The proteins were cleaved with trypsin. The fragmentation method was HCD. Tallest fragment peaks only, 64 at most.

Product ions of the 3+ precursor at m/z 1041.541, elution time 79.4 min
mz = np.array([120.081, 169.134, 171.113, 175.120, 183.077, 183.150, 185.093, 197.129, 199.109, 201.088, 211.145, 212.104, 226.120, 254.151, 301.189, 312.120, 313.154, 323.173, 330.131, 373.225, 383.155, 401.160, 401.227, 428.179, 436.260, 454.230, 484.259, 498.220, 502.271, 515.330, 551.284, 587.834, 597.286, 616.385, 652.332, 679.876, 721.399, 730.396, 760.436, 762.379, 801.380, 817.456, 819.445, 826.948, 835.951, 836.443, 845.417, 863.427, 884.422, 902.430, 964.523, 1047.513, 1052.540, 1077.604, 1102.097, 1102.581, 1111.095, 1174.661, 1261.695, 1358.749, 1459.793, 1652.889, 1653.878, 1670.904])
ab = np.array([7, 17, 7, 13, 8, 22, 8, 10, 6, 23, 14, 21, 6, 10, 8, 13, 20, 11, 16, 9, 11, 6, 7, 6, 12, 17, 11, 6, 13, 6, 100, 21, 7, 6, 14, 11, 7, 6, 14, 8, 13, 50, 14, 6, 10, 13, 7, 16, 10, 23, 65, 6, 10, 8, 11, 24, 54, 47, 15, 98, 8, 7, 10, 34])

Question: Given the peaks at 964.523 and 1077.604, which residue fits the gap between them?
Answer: The gap amounts to 113.081; the matching residue is leucine or isoleucine (L/I) at residue mass 113.084.

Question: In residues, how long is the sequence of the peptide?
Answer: 31 amino acid residues.

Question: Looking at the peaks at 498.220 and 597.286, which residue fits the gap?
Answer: Difference 99.066, in line with valine (V) (residue mass 99.068).

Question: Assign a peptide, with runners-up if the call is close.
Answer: EAEAPVGFTPPQLDPNTPSPIFGGSTGGLLR
How sure: 90%

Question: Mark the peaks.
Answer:
y1 175.120
y5 515.330
y6 616.385
y8 760.436
y9 817.456
y10 964.523
y11 1077.604
y12 1174.661
y12^2+ 587.834
y13 1261.695
y14 1358.749
y14^2+ 679.876
y15 1459.793
y15^2+ 730.396
y17 1670.904
y17^2+ 835.951
y22^2+ 1111.095
b2 201.088
b3 330.131
b5 498.220
b6 597.286
b8 801.380
b9 902.430
y15-H2O^2+ 721.399
y17-H2O 1652.889
y17-NH3 1653.878
y17-H2O^2+ 826.948
y22-NH3^2+ 1102.581
b2-H2O 183.077
b3-H2O 312.120
b4-H2O 383.155
b9-H2O 884.422
int PV-CO 169.134
int GL 171.113
int PI-CO 183.150
int PS 185.093
int PV 197.129
int TP 199.109
int PI 211.145
int PN 212.104
int PQ 226.120
int PVG 254.151
int PNT 313.154
int PPQ 323.173
int DPNT 428.179
int PPQL 436.260
int PQLD 454.230
int PVGFT 502.271
int PPQLD 551.284
F immonium 120.081